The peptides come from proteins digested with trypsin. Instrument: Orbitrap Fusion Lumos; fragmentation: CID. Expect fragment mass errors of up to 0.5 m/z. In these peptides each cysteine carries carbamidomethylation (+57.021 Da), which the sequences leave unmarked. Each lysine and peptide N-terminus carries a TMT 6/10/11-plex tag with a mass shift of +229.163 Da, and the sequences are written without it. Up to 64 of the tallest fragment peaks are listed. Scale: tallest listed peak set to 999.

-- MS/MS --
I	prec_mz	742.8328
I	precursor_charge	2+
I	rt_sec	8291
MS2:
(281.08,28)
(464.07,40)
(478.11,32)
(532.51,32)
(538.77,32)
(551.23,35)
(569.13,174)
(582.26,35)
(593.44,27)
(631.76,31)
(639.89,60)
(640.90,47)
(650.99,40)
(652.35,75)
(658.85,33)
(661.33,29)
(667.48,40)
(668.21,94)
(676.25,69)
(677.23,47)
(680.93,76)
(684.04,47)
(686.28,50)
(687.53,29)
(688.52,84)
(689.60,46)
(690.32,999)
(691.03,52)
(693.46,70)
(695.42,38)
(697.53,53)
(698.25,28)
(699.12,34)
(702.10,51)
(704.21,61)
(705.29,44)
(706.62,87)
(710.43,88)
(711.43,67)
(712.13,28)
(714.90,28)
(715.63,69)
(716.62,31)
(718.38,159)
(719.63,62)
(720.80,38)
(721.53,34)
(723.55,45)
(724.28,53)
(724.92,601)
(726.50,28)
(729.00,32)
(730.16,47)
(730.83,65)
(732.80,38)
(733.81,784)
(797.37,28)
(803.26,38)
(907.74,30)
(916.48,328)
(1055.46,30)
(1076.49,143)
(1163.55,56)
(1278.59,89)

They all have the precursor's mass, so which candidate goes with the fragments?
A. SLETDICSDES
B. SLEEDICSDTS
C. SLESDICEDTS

B.

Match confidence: high, 99%
Annotated peaks:
551.23 y5-18
569.13 y5
688.52 b4
689.60 b4 iso1
733.81 precursor-18(2+)
797.37 y7
916.48 b6
1055.46 y9
1076.49 b7
1163.55 b8
1278.59 b9